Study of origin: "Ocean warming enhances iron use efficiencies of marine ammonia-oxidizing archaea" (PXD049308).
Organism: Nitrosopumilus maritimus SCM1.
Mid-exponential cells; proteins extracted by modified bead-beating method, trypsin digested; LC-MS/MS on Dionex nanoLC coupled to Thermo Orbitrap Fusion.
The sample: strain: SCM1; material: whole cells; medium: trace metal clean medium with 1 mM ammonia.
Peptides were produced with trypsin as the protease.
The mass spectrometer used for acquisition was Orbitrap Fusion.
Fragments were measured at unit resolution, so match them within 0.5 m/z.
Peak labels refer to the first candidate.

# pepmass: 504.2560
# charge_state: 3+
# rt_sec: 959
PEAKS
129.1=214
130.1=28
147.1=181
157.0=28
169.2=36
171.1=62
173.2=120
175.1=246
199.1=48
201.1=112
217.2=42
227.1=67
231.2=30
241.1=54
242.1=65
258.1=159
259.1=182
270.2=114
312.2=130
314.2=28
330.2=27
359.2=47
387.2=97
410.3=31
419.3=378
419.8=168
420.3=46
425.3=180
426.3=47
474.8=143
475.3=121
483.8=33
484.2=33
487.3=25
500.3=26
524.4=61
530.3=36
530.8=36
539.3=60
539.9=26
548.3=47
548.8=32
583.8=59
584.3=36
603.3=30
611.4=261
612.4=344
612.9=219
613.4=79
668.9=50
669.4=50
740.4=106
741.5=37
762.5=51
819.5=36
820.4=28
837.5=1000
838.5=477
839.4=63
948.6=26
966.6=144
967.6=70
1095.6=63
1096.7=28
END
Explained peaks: 312.2 (y2 +HR), 425.3 (y3 +L), 524.4 (y4 +V), 611.4 (y5 +S), 740.4 (y6 +E), 837.5 (y7 +P), 419.3 (y7^2), 966.6 (y8 +E), 483.8 (y8^2), 1095.6 (y9 +E), 548.3 (y9^2), 583.8 (y10^2 +A), 612.4 (y11^2 +G), 173.2 (b4^2), 819.5 (y7-H2O), 474.8 (y8-H2O^2), 270.2 (b3-H2O), 147.1 (a2), 175.1 (b2 or y1), 426.3 (y3 isotope), 741.5 (y6 isotope), 838.5 (y7 isotope), 967.6 (y8 isotope), 1096.7 (y9 isotope)
Best hit: SSIGAEEPESVLHR
Estimated probability: 99%
PTMs: none; Chemical formula: C63H103N19O24; Calculated mass: 1509.7423 Da; Precursor error: +2.5 ppm; Bonds covered: 10 of 13; Protein: Multifunctional fusion protein (rpo1C, A9A460); Organism: Nitrosopumilus maritimus; Observed mass: 1509.746 Da; Residues whose order the peaks leave open: S1-I3, H13-R14